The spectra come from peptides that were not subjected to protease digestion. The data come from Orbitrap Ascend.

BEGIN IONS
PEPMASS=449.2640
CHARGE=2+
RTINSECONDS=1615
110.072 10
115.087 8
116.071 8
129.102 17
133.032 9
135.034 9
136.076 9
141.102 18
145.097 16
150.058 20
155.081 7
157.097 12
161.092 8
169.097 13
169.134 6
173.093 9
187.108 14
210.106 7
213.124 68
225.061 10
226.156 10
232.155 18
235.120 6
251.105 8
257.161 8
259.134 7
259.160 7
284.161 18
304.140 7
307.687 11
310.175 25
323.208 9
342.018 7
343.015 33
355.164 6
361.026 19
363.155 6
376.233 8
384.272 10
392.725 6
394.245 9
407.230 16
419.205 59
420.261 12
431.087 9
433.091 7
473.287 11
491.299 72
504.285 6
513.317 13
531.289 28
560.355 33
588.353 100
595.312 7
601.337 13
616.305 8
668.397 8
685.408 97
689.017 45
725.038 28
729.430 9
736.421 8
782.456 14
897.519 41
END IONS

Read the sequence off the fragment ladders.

Converting the precursor at m/z 449.2640 (2+) to neutral mass gives 896.513 Da.

y-ion ladder, read starting at the C-terminus, from H2O plus a proton (19.018):
y1 116.071: +97.053 = P
y2 213.124: +97.053 = P
y3 310.175: +97.051 = P
y4 407.230: +97.055 = P
y5 504.285: +97.055 = P
y6 601.337: +97.052 = P
y7 729.430: +128.093 = K
How far from the last y ion to MH+? 168.09 = perhaps A + P (order unknown)

b series, reading in from the N-terminus, initial value a proton (1.007):
b2 169.097: +168.090 = perhaps A + P (order unknown)
b4 394.245: +225.148 = perhaps K + P (order unknown)
b5 491.299: +97.054 = P
b6 588.353: +97.054 = P
b7 685.408: +97.055 = P
b8 782.456: +97.048 = P
Gap from the last b ion to MH+ - H2O: 97.05 = P

So far the sequence reads [168.090 Da]KPPPPPP, with masses in place of the unread parts.

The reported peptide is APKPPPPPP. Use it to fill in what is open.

AP accounts for the 168.090 gap (calc. 168.090).
Peptide mass: 896.512 Da (calculated).

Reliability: good, 90%
Not ruled out: PAPKPPPPP (speculative, 5%)
Peak labels, taking the likeliest candidate: 116.071 = y1, 141.102 = a2, 169.097 = b2, 213.124 = y2, 226.156 = int(PK), 310.175 = y3, 323.208 = int(PKP), 376.233 = b4-H2O, 394.245 = b4, 407.230 = y4, 420.261 = int(PKPP), 473.287 = b5-H2O, 491.299 = b5, 504.285 = y5, 560.355 = a6, 588.353 = b6, 601.337 = y6, 685.408 = b7, 729.430 = y7, 782.456 = b8, 897.519 = precursor